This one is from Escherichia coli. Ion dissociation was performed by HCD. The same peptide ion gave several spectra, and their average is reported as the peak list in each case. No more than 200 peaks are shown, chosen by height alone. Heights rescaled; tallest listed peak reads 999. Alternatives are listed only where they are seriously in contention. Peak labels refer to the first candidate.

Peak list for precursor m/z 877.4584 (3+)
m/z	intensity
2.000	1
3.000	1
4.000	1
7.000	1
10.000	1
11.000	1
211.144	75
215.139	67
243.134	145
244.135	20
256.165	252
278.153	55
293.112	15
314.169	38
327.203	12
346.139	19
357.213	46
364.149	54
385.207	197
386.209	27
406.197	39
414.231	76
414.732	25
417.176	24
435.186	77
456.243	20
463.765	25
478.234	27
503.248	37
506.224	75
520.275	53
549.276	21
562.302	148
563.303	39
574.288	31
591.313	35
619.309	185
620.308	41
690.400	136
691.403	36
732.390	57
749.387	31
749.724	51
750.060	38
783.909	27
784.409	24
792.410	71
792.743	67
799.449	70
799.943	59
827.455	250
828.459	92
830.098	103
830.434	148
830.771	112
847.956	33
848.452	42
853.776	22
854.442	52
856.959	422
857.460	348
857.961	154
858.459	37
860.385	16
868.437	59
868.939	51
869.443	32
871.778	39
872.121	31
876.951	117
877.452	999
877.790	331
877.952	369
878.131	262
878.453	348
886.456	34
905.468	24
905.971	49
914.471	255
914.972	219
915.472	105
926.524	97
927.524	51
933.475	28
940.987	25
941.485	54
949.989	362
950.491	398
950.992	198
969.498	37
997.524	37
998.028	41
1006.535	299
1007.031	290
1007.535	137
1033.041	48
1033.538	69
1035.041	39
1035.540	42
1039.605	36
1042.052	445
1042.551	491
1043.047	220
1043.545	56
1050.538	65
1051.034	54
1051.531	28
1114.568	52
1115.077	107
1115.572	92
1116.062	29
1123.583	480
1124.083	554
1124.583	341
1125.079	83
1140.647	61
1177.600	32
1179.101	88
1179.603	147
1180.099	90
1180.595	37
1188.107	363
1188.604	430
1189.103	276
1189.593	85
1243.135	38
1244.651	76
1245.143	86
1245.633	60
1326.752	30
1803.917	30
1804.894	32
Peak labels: y2 +MK 278.153, y5 +GNI 562.302, y6 +K 690.400, y7 +H 827.455, y7^2 414.231, y8 +V 926.524, y8^2 463.765, y9 +L 1039.605, y10 +T 1140.647, y12 +SV 1326.752, y14^2 +RD 799.449, y15^2 +D 856.959, y16^2 +N(deam) 914.471, y17^2 +A 949.989, y18^2 +I 1006.535, y19^2 +A 1042.052, y20^2 +Y 1123.583, y21^2 +E 1188.107, y21^3 792.410, y22^2 +I 1244.651, y22^3 830.098, y23^3 +A 853.776, b3 +AAI 256.165, b4 +E 385.207, b6 +YA 619.309, b7 +I 732.390, b17 1803.917, b19^2 +HK 1035.041, y15-H2O^2 847.956, y15-NH3^2 848.452, y16-H2O^2 905.468, y17-H2O^2 940.987, y17-NH3^2 941.485, y18-H2O^2 997.524, y19-H2O^2 1033.041, y19-NH3^2 1033.538, y20-H2O^2 1114.568, y20-NH3^2 1115.077, y21-H2O^2 1179.101, y21-NH3^2 1179.603, a4 357.213, a6 591.313, parent-NH3^3 871.778, parent^3 877.452, int. TL 215.139, int. IE 243.134, int. EY 293.112, int. AIE 314.169, int. EYA-H2O 346.139, int. EYA 364.149, int. IEY 406.197, int. IE isotope 244.135, b4 isotope 386.209, y7^2 isotope 414.732, y5 isotope 563.303, b6 isotope 620.308, y6 isotope 691.403, y21^3 isotope 792.743, y14^2 isotope 799.943, y7 isotope 828.459, y22^3 isotope 830.434, y22^3 2nd isotope 830.771, y15^2 isotope 857.460, y15^2 2nd isotope 857.961, y15^2 3rd isotope 858.459, parent-NH3^3 isotope 872.121, parent^3 isotope 877.790, parent^3 2nd isotope 878.131, parent^3 3rd isotope 878.453, y16-H2O^2 isotope 905.971, y16^2 isotope 914.972, y16^2 2nd isotope 915.472, y8 isotope 927.524, y17^2 isotope 950.491, y17^2 2nd isotope 950.992, y18-H2O^2 isotope 998.028, y18^2 isotope 1007.031, y18^2 2nd isotope 1007.535, b19^2 isotope 1035.540, y19^2 isotope 1042.551, y19^2 2nd isotope 1043.047, y19^2 3rd isotope 1043.545, y20-NH3^2 isotope 1115.572, y20-NH3^2 2nd isotope 1116.062, y20^2 isotope 1124.083, y20^2 2nd isotope 1124.583, y20^2 3rd isotope 1125.079, y21-NH3^2 isotope 1180.099, y21-NH3^2 2nd isotope 1180.595, y21^2 isotope 1188.604, y21^2 2nd isotope 1189.103, y21^2 3rd isotope 1189.593, y22^2 isotope 1245.143, y22^2 2nd isotope 1245.633, b17 isotope 1804.894
Match: AAIEYAIAN(deam)DRDSVTLVHKGNIMK (confidence 0.99)
Chemical formula: C114H188N32O37S
Monoisotopic mass: 2629.3534 Da
Backbone bonds with an ion: 18 of 23
Organism: Escherichia coli
Stretches of unproven order: R11-D12, S13-V14, G20-I22, M23-K24